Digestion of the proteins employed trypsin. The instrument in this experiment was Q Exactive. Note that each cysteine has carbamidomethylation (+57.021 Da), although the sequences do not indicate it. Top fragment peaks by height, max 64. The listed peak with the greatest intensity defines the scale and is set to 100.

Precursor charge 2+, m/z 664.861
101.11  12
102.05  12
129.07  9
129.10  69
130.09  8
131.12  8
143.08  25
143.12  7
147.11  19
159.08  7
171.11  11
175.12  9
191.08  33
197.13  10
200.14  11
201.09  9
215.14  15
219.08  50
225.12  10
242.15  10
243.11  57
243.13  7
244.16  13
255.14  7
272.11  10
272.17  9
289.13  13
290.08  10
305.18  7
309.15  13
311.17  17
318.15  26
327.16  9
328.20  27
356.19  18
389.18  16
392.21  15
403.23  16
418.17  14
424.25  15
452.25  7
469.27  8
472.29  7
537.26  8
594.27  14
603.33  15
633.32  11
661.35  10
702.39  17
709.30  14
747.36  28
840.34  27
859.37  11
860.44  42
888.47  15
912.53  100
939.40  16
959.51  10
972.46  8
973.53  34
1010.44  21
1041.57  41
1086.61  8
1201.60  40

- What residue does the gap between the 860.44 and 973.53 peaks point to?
  Difference 113.09, in line with leucine or isoleucine (L/I) (residue mass 113.08).

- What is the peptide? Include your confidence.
  AGNILLNTEGQAK
Conf.: 0.99

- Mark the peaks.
  101.11: immonium K | 102.05: immonium E | 129.07: b2+ | 129.10: y1-H2O+ | 130.09: y1-NH3+ | 147.11: y1+ | 200.14: y2-H2O+ | 243.11: b3+ | 328.20: y3-H2O+ | 356.19: b4+ | 403.23: y4+ | 452.25: b5-NH3+ | 469.27: b5+ | 633.32: y6+ | 747.36: y7+ | 860.44: y8+ | 973.53: y9+ | 1086.61: y10+

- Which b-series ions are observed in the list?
  b2, b3, b4 and b5.

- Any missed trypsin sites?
  None.

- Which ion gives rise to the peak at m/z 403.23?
  m/z 403.23 is y4+: the last 4 residues (GQAK), charge 1+.

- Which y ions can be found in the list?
  y1, y4, y6, y7, y8, y9 and y10.